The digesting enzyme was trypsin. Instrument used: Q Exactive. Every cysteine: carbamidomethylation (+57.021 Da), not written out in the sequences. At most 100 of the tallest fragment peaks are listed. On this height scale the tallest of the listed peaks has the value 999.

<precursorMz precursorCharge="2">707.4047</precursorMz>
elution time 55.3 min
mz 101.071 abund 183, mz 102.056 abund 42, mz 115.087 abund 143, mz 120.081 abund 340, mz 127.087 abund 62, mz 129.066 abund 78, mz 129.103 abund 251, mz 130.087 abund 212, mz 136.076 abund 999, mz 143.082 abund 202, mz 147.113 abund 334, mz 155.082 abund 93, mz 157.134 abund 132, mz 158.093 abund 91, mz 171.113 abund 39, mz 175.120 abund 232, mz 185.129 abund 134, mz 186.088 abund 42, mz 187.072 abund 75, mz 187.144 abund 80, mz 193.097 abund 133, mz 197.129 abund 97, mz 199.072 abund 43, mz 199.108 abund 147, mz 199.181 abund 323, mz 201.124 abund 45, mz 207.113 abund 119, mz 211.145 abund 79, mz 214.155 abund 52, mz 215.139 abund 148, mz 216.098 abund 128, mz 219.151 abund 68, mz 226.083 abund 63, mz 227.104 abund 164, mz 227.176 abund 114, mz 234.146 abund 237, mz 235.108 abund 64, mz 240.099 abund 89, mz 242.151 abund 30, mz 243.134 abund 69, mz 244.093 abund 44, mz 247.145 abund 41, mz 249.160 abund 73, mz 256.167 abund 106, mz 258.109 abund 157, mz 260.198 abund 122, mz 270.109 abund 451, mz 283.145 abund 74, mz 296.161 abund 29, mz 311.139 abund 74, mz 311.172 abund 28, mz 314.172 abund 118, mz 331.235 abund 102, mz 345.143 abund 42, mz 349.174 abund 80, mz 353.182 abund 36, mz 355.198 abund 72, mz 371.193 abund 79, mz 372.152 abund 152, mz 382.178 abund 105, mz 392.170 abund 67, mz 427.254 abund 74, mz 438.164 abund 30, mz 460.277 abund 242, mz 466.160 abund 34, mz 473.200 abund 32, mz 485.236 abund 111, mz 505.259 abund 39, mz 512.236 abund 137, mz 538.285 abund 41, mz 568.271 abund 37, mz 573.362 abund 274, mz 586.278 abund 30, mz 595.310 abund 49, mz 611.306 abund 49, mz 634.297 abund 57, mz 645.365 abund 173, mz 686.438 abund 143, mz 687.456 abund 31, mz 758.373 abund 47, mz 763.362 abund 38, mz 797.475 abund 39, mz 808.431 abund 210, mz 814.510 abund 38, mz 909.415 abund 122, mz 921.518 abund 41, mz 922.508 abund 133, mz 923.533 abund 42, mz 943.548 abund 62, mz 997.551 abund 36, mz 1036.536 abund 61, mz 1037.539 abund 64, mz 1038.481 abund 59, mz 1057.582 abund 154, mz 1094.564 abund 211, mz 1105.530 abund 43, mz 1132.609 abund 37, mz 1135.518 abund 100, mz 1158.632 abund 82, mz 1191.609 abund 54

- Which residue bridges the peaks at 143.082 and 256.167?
  They sit 113.085 apart, and that matches leucine or isoleucine (L/I) (residue mass 113.084).

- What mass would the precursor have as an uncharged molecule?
  Computed: 1412.795 Da. Method: (m/z − 1.00728) × 2.

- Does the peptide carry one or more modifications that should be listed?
  No.

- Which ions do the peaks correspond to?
  147.113 (y1), 260.198 (y2), 331.235 (y3), 460.277 (y4), 573.362 (y5), 814.510 (y7), 943.548 (y8), 1057.582 (y9), 1158.632 (y10), 143.082 (b2), 256.167 (b3), 129.103 (y1-H2O), 130.087 (y1-NH3), 797.475 (y7-NH3), 115.087 (a2), 101.071 (imm. Q), 102.056 (imm. E)

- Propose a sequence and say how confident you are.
  AALTNEQIIEAIK
Posterior probability: 99%

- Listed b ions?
  b2 and b3.

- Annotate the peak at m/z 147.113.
  The ion y1 accounts for m/z 147.113: the last residue (K), charge 1+.